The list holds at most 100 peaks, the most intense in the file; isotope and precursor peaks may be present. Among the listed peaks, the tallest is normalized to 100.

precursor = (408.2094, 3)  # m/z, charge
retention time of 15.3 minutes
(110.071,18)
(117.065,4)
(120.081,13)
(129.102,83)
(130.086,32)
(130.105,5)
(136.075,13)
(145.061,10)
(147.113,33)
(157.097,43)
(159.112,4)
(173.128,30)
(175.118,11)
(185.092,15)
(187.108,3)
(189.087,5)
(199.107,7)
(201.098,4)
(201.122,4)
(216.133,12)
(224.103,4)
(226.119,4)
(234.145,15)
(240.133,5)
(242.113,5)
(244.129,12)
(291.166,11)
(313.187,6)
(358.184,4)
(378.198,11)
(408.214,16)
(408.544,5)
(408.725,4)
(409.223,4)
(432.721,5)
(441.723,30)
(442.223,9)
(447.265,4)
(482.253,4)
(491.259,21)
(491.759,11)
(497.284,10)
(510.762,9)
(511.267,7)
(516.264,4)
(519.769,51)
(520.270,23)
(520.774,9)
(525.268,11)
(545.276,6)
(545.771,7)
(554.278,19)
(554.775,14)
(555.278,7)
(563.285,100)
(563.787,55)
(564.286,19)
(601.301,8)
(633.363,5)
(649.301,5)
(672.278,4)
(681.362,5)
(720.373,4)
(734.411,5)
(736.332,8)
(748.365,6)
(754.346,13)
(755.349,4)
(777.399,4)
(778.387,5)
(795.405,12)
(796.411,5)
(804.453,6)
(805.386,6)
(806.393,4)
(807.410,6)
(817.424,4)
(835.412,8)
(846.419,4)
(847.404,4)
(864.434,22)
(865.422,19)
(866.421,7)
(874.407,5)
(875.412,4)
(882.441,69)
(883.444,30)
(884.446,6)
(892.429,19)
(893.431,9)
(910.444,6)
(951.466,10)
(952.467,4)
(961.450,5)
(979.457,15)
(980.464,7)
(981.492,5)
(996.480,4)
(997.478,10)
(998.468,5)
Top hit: PSGVSNRFSGSK
Certainty: 0.99
PTMs: none; Molecular formula: C51H83N17O18; Calculated monoisotopic mass: 1221.6102 Da; Precursor error: -3.1 ppm; Intensity explained: 71%
Ions assigned: 117.065 -> int. SG-CO, 120.081 -> immonium F, 129.102 -> y1-H2O, 130.086 -> y1-NH3, 130.105 -> y1-H2O isotope, 145.061 -> int. SG, 147.113 -> y1, 157.097 -> a2, 159.112 -> int. VS-CO, 185.092 -> b2, 187.108 -> int. VS, 216.133 -> y2-H2O, 224.103 -> b3-H2O, 226.119 -> int. SGV-H2O, 234.145 -> y2, 242.113 -> b3, 244.129 -> int. SGV, 291.166 -> y3, 358.184 -> int. SNR, 378.198 -> y4, 432.721 -> y8-H2O^2, 441.723 -> y8^2, 442.223 -> y8^2 isotope, 482.253 -> y9-H2O^2, 491.259 -> y9^2, 491.759 -> y9^2 isotope, 510.762 -> y10-H2O^2, 511.267 -> y10-H2O^2 isotope, 519.769 -> y10^2, 520.270 -> y10^2 isotope, 520.774 -> y10^2 2nd isotope, 525.268 -> y5, 554.278 -> y11-H2O^2, 554.775 -> y11-H2O^2 isotope, 555.278 -> y11-H2O^2 2nd isotope, 563.285 -> y11^2, 563.787 -> y11^2 isotope, 564.286 -> y11^2 2nd isotope, 681.362 -> y6, 777.399 -> y7-H2O, 778.387 -> y7-NH3, 795.405 -> y7, 796.411 -> y7 isotope, 864.434 -> y8-H2O, 865.422 -> y8-NH3, 866.421 -> y8-NH3 isotope, 882.441 -> y8, 883.444 -> y8 isotope, 884.446 -> y8 2nd isotope

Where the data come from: The sample: run type: standard. These are HCD spectra. The peptides are synthetic standards.